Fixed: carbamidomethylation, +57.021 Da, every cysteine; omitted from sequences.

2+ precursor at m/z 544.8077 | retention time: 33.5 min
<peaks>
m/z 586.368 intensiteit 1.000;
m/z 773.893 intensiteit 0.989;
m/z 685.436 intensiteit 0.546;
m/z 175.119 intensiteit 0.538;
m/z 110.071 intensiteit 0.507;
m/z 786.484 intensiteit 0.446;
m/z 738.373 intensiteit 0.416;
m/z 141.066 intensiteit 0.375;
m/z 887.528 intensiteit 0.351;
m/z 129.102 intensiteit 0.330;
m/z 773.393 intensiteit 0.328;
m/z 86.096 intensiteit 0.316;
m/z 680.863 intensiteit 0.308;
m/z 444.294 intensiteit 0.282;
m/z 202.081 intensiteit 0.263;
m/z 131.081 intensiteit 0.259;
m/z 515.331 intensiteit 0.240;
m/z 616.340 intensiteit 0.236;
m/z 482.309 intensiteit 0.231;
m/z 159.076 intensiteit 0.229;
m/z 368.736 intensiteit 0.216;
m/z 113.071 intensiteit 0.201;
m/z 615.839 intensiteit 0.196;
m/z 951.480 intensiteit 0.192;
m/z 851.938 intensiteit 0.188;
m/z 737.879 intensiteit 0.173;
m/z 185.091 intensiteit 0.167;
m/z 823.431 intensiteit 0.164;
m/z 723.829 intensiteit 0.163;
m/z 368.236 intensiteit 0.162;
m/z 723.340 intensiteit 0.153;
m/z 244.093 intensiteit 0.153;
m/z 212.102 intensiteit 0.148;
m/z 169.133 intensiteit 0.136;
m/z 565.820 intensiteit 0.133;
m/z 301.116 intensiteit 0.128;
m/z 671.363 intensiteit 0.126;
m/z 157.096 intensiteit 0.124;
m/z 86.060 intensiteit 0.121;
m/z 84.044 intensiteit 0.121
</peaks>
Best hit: SNTTVAAGLVR (confidence 99%)
Modifications: none; Share of listed intensity explained: 35%; Source protein: CCR4-Not complex component, Not1 protein (TGME49_291140, S8F3L0); Observed mass: 1087.601 Da; Order taken from the database: S1-N2, G8-V10
Fragment matches:
  175.12 y1
  444.29 y4
  515.33 y5
  586.37 y6
  685.44 y7
  786.48 y8
  887.53 y9
  202.08 b2
  86.10 L/I immonium

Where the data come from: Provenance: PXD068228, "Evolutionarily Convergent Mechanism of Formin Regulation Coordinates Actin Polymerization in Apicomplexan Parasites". The sample originates from Toxoplasma gondii ME49. Cleaved with trypsin. Note that the instrument was Orbitrap Eclipse.